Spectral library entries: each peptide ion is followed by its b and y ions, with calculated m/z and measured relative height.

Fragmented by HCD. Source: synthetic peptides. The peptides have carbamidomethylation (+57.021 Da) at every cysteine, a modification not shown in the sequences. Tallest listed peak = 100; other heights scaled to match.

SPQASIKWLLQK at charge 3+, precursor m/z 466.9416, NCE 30
147.113 40 y1
185.092 35 b2
275.171 27 y2
313.151 8 b3
344.213 12 y5++
384.188 27 b4
388.255 46 y3
408.261 19 y6++
464.803 4 y7++
471.220 12 b5
501.340 54 y4
506.285 4 b9++
508.319 21 y8++
543.837 60 y9++
584.304 4 b6
607.866 60 y10++
656.393 60 y11++
687.419 100 y5
712.399 4 b7
815.514 25 y6
898.478 2 b8
928.598 6 y7
1011.562 2 b9
1015.630 15 y8
1086.667 10 y9

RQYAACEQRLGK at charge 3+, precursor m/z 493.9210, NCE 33
147.113 14 y1
204.134 16 y2
224.619 3 b3++
260.137 18 b4++
285.167 32 b2
295.656 6 b5++
301.193 10 y5++
317.218 6 y3
365.714 4 y6++
445.729 19 y7++
448.230 74 b3
473.319 14 y4
481.248 7 y8++
516.766 2 y9++
519.267 87 b4
582.272 46 b9++
590.305 100 b5
598.298 2 y10++
601.378 49 y5
638.814 8 b10++
662.327 1 y11++
667.325 37 b11++
730.421 51 y6
750.335 17 b6
879.378 11 b7
890.451 40 y7
961.488 17 y8
1007.436 2 b8
1032.526 3 y9
1195.589 1 y10

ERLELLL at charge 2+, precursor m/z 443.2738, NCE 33
132.102 37 y1
245.186 9 y2
286.151 4 b2
399.235 3 b3
528.278 66 b4
641.362 100 b5
754.446 39 b6

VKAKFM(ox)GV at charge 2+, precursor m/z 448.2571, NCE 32
118.086 6 y1
175.108 11 y2
228.171 10 b2
299.208 4 b3
322.143 13 y3
389.718 2 b7++
398.723 44 y7++
427.303 2 b4
469.212 16 y4
574.371 1 b5
597.307 13 y5
668.344 100 y6
721.407 3 b6
778.428 3 b7
796.439 28 y7

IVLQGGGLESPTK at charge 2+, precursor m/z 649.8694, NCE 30
147.113 6 y1
213.160 74 b2
248.160 3 y2
326.244 12 b3
345.213 24 y3
432.245 25 y4
454.302 3 b4
487.251 10 y10++
543.793 20 y11++
561.288 9 y5
674.372 3 y6
731.393 7 y7
788.415 18 y8
845.436 100 y9
973.495 32 y10
1086.579 56 y11
1185.647 5 y12

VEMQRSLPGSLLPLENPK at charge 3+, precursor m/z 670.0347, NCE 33
147.113 10 y1
229.118 10 b2
244.166 12 y2
349.198 18 y6++
358.208 10 y3
366.179 2 b6++
405.740 2 y7++
487.251 9 y4
499.758 3 b9++
543.274 7 b10++
599.816 2 b11++
600.335 11 y5
644.318 3 b5
697.388 100 y6
731.350 6 b6
810.472 16 y7
844.435 33 b7
890.493 7 y16++
955.014 2 y17++
998.509 3 b9
1085.541 15 b10
1164.662 3 y11
1198.625 17 b11
1311.709 4 b12

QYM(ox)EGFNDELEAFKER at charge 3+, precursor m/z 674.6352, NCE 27
175.119 7 y1
290.166 3 y4++
292.129 8 b2
304.162 7 y2
325.685 10 y5++
390.206 8 y6++
432.257 12 y3
439.165 3 b3
446.748 12 y7++
511.269 10 y8++
568.783 11 y9++
579.325 19 y4
625.804 38 y10++
650.362 35 y5
699.338 28 y11++
727.849 100 y12++
772.297 1 b6
779.405 39 y6
792.370 64 y13++
865.888 35 y14++
892.489 22 y7
947.420 7 y15++
1001.367 1 b8
1021.531 7 y8
1130.410 3 b9
1136.558 4 y9
1250.601 4 y10

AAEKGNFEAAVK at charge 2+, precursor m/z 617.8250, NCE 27
143.081 30 b2
147.113 44 y1
246.181 30 y2
272.124 15 b3
317.218 13 y3
388.255 22 y4
400.219 7 b4
424.201 11 b8++
457.241 6 b5
459.719 31 b9++
482.267 62 y9++
495.238 14 b10++
517.298 7 y5
544.772 2 b11++
546.788 53 y10++
571.283 6 b6
582.306 36 y11++
664.366 9 y6
718.352 9 b7
778.409 12 y7
835.431 100 y8
847.394 14 b8
918.432 11 b9
963.526 22 y9
989.469 29 b10
1088.537 19 b11
1092.568 10 y10

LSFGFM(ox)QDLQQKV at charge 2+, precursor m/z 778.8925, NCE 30
201.123 46 b2
246.181 100 y2
374.240 64 y3
405.213 24 b4
502.298 38 y4
552.282 12 b5
576.790 20 y9++
605.300 13 y10++
615.382 48 y5
678.834 73 y11++
722.350 16 y12++
730.409 39 y6
858.468 46 y7
942.403 17 b8
1005.503 75 y8
1152.572 30 y9
1209.593 89 y10
1356.662 20 y11

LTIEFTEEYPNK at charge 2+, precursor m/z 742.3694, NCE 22
147.113 8 y1
215.139 55 b2
261.156 7 y2
328.223 7 b3
358.208 100 y3
457.266 45 b4
514.240 1 y8++
521.272 47 y4
578.761 3 y9++
604.334 18 b5
635.304 66 y10++
650.314 22 y5
685.827 12 y11++
705.382 7 b6
779.357 36 y6
834.424 5 b7
880.405 71 y7
963.467 17 b8
1027.473 94 y8
1126.530 21 b9
1156.516 74 y9
1269.600 51 y10
1370.647 7 y11

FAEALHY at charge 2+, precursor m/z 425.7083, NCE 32
182.081 10 y1
219.113 21 b2
319.140 100 y2
348.155 2 b3
419.193 2 b4
432.224 12 y3
503.261 13 y4
632.304 20 y5
703.341 22 y6

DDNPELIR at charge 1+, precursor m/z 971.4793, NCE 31
175.119 26 y1
345.104 7 b3
401.287 14 y3
571.199 14 b5
627.382 13 y5
684.284 13 b6
741.425 100 y6
856.452 40 y7

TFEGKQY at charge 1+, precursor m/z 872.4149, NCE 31
182.081 2 y1
249.123 100 b2
310.140 27 y2
378.166 41 b3
435.187 30 b4
438.235 26 y3
495.256 36 y4
563.282 31 b5
624.299 21 y5
691.341 93 b6
771.367 7 y6

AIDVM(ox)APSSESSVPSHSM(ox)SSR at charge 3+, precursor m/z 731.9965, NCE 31
175.119 4 y1
185.128 22 b2
262.151 2 y2
300.155 51 b3
349.183 3 y3
399.224 9 b4
404.174 2 y7++
452.701 21 y8++
496.218 3 y4
502.235 5 y9++
546.259 9 b5
583.250 7 y5
617.296 6 b6
697.304 5 y13++
720.309 5 y6
740.820 9 y14++
789.347 75 y15++
807.341 7 y7
824.865 40 y16++
898.383 16 y17++
904.394 100 y8
947.917 5 y18++
1003.463 7 y9
1005.431 8 y19++
1090.495 8 y10
1177.527 11 y11
1306.569 4 y12
1393.601 3 y13
1480.633 4 y14
1577.686 6 y15